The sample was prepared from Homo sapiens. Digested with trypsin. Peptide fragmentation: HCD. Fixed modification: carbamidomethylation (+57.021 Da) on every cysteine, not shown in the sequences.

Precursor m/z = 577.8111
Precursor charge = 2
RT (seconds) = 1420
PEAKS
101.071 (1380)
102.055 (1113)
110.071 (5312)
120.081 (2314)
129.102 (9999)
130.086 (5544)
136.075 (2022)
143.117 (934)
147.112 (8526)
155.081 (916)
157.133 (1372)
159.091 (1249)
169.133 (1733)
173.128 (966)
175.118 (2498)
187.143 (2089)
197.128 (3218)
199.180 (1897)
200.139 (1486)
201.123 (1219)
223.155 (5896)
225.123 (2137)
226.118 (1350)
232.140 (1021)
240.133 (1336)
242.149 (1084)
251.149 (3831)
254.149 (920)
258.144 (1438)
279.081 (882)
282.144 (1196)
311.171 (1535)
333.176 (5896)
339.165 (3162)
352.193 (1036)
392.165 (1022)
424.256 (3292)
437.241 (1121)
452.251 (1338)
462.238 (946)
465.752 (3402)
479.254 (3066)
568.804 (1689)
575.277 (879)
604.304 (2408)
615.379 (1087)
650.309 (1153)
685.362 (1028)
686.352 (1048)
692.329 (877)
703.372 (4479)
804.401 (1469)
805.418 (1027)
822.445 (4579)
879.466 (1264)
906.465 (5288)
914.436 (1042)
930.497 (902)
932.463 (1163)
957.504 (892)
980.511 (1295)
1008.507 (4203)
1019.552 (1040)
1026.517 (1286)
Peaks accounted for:
y1 147.112
y3 333.176
y5 604.304
y6 703.372
y6++ 352.193
y8++ 437.241
y9 930.497
y9++ 465.752
b2 225.123
b3 282.144
b4 339.165
b5 452.251
b8 822.445
b9 879.466
b10 1008.507
y1-H2O 129.102
y1-NH3 130.086
y2-H2O 258.144
y6-H2O 685.362
b8-NH3 805.418
a2 197.128
a3 254.149
a4 311.171
a5 424.256
a10 980.511
precursor-H2O++ 568.804
Imm-Q 101.071
Imm-E 102.055
Rank 1: (-17.03)-QLGGIVRDGEK
Estimated probability: 99%
PTMs: cyclisation to pyroglutamate on the N-terminus; Elemental formula: C49H83N15O17; Monoisotopic mass: 1153.6091 Da; Mass error: -1.3 ppm; Explained intensity: 55%; Cleavages seen: 8 of 10; Species: Homo sapiens